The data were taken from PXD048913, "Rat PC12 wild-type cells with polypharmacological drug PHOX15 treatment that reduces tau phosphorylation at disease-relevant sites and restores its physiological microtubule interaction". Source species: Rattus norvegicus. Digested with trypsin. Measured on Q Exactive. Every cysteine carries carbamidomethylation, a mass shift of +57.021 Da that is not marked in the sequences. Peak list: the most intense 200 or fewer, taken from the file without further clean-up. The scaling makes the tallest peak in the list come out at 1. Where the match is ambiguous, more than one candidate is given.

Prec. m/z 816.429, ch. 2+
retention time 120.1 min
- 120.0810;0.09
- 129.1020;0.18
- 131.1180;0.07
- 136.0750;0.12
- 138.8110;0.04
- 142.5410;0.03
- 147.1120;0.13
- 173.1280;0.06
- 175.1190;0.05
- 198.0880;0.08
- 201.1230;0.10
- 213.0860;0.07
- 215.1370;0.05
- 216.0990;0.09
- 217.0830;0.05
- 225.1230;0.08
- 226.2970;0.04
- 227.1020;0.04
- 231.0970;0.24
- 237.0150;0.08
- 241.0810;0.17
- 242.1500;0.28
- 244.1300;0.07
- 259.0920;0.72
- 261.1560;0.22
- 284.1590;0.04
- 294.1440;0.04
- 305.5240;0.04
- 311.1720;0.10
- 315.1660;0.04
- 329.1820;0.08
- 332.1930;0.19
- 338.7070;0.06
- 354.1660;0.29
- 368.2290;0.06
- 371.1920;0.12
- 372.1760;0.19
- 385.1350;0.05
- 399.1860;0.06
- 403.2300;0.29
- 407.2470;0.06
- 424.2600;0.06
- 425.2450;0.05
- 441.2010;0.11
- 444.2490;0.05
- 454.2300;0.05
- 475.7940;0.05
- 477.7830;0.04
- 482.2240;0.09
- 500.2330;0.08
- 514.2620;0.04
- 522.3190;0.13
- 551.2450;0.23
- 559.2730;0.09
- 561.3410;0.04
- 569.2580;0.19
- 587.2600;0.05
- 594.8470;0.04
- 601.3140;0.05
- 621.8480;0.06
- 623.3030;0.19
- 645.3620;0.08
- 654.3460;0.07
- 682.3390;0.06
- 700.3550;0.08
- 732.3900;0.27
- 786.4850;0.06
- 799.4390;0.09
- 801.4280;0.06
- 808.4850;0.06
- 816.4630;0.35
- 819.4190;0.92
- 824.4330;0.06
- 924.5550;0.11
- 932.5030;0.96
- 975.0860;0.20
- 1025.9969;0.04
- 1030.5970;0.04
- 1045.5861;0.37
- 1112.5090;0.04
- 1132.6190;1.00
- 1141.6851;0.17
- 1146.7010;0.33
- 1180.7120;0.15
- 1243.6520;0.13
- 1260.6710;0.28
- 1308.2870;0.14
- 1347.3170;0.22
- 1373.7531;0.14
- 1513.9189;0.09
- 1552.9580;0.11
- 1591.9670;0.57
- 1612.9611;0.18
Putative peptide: EELQSLISSLEAANK (very strong, 99%)
Mods: none; Monoisotopic mass: 1630.8414 Da; Explained intensity: 61%; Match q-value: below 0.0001; From protein: COMM domain containing 8 (Commd8, B0K015); Location: 173-187; Species: Rattus norvegicus; Order taken from the database: L10-E11
Fragment ions:
129.1020 y1-H2O
147.1120 y1
173.1280 internal SL-CO
198.0880 internal QS-H2O
201.1230 internal SL
216.0990 internal QS
231.0970 a2
241.0810 b2-H2O
242.1500 internal LQ
244.1300 y2-NH3
259.0920 b2
261.1560 y2
311.1720 internal LQS-H2O
315.1660 y3-NH3
329.1820 internal LQS
332.1930 y3
354.1660 b3-H2O
371.1920 internal ELQ
372.1760 b3
403.2300 y4
482.2240 b4-H2O
500.2330 b4
514.2620 y5-H2O
559.2730 a5
569.2580 b5-H2O
587.2600 b5
645.3620 y6
682.3390 b6-H2O
700.3550 b6
732.3900 y7
819.4190 y8
932.5030 y9
1045.5861 y10
1132.6190 y11
1243.6520 y12-NH3
1260.6710 y12
1373.7531 y13